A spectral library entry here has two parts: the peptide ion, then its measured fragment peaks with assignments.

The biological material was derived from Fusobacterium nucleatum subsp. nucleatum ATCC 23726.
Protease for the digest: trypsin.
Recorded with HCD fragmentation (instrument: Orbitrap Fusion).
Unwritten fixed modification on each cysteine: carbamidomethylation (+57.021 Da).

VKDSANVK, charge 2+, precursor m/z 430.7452
[96.044,65],
[98.983,68],
[110.059,95],
[113.070,57],
[127.086,139],
[129.102,999] [y1-H2O],
[130.085,69] [y1-NH3],
[136.075,56],
[147.112,144] [y1],
[149.455,63],
[155.081,82],
[158.092,100],
[173.455,137],
[175.118,209],
[215.114,83],
[218.149,62],
[224.102,66],
[232.140,195],
[246.179,57] [y2],
[252.098,63],
[253.086,62],
[256.095,67],
[286.151,58],
[299.639,59],
[303.178,658],
[350.099,115],
[361.119,75],
[372.699,111] [y7-NH3^2+],
[381.212,118] [y7^2+],
[388.149,147] [int DSAN],
[418.206,172],
[458.132,85],
[475.227,266],
[487.216,71],
[518.291,111] [y5],
[590.253,193],
[598.274,80] [b6-NH3],
[615.314,70] [b6],
[633.321,415] [y6],
[761.416,97] [y7]
Reliability: almost certain, 99%

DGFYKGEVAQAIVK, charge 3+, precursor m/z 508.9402
[129.102,999] [y1-H2O],
[130.086,117] [y1-NH3],
[136.076,332] [immonium Y],
[145.061,189] [a2],
[147.112,446] [y1],
[173.056,182] [b2],
[173.434,431],
[178.087,129],
[185.129,105] [int AI],
[185.164,104],
[187.143,113],
[200.103,151] [int AQ],
[215.140,123],
[244.169,94],
[246.182,351] [y2],
[271.141,180] [int AQA],
[292.167,204] [int YK],
[313.188,117] [int QAI],
[315.168,90] [int KGE],
[320.127,181] [b3],
[359.267,164] [y3],
[430.304,296] [y4],
[478.226,114],
[490.287,135],
[499.771,95],
[521.823,97] [y10^2+],
[541.335,195] [y5-NH3],
[558.363,226] [y5],
[565.322,143],
[603.339,102] [y11^2+],
[608.301,139],
[609.327,128],
[629.401,445] [y6],
[642.356,130],
[708.385,95],
[728.466,103] [y7],
[779.336,91] [b7-H2O],
[797.359,340] [b7],
[896.432,102] [b8],
[914.538,319] [y9]
Reliability: almost certain, 99%

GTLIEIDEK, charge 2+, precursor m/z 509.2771
[120.080,759],
[127.049,168],
[129.102,634] [y1-H2O],
[130.086,180] [y1-NH3],
[131.081,244] [a2],
[136.075,644],
[141.065,128] [b2-H2O],
[147.112,473] [y1],
[155.044,170],
[159.092,139],
[172.071,378],
[173.428,242],
[173.466,151],
[185.128,152],
[199.180,386],
[215.138,278] [int TL],
[217.088,157],
[240.133,175],
[243.133,233] [int IE],
[245.079,153],
[254.150,764] [b3-H2O],
[258.145,824] [y2-H2O],
[272.161,152] [b3],
[274.118,387],
[276.155,970] [y2],
[283.143,271],
[358.171,138],
[373.176,176] [y3-H2O],
[391.185,999] [y3],
[437.182,213],
[504.266,422] [y4],
[505.260,138],
[538.252,541],
[615.297,236] [y5-H2O],
[633.309,982] [y5],
[701.319,276],
[746.393,782] [y6],
[767.383,127],
[848.383,151],
[859.470,245] [y7]
Reliability: almost certain, 99%

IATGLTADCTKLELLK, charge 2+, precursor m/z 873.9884
[147.113,515] [y1],
[157.134,424] [a2],
[173.092,195] [int AT],
[173.418,188],
[173.456,683],
[185.129,850] [b2],
[212.103,289],
[253.191,185],
[254.150,203] [int TGL-H2O],
[260.197,489] [y2],
[272.162,535] [int TGL],
[315.204,381] [a4],
[325.189,411] [b4-H2O],
[343.198,630] [b4],
[355.202,183],
[356.217,164] [int LEL],
[373.285,236] [y3],
[426.234,208],
[428.287,246],
[502.324,227] [y4],
[615.410,286] [y5],
[646.351,297] [y11^2+],
[731.397,176] [y13^2+],
[743.496,184] [y6],
[773.405,164] [y14-NH3^2+],
[781.931,250] [y14^2+],
[782.427,315] [y14^2+ iso1],
[790.378,234],
[818.410,201],
[919.428,193],
[1004.575,461] [y8],
[1032.509,307],
[1044.539,178],
[1119.607,577] [y9],
[1145.600,247],
[1146.579,180],
[1190.637,816] [y10],
[1291.695,999] [y11],
[1461.787,215] [y13],
[1563.860,169]
Reliability: almost certain, 99%